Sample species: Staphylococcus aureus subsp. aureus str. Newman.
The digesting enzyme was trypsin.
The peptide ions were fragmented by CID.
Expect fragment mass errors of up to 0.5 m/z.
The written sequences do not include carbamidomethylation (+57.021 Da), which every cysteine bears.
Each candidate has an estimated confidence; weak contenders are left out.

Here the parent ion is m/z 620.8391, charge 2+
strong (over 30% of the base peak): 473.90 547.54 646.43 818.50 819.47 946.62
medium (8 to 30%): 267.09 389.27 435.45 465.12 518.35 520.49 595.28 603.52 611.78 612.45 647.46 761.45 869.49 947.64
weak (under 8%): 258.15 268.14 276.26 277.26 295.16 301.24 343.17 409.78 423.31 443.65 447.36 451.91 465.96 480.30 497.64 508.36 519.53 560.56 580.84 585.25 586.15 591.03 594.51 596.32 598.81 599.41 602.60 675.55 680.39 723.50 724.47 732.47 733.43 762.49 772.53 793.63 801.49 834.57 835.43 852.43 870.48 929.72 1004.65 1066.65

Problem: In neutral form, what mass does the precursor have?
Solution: Result 1239.664 Da; calc: (m/z − 1.00728) × 2.

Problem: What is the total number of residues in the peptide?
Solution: 10 residues in total.

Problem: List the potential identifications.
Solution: FFKGDKETLR, 99%

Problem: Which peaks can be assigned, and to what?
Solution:
ion	m/z
y3+ +TLR	389.27
y4+ +E	518.35
y5+ +K	646.43
y6+ +D	761.45
y7+ +G	818.50
y7++	409.78
y8+ +K	946.62
y8++	473.90
y9++ +F	547.54
b2+ +FF	295.16
b3+ +K	423.31
b4+ +G	480.30
b5+ +D	595.28
b6+ +K	723.50
b7+ +E	852.43
y7-NH3+	801.49
b7-H2O+	834.57
a2+	267.09
p-H2O++	611.78
y4+ isotope	519.53
b5+ isotope	596.32
y5+ isotope	647.46
b6+ isotope	724.47
y6+ isotope	762.49
y7+ isotope	819.47
y8+ isotope	947.64

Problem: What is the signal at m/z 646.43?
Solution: The peak at m/z 646.43 comes from y5+, that is, the last 5 residues (KETLR), charge 1+.

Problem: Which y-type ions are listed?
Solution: y3, y4, y5, y6, y7, y8 and y9.

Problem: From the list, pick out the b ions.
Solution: b2, b3, b4, b5, b6 and b7.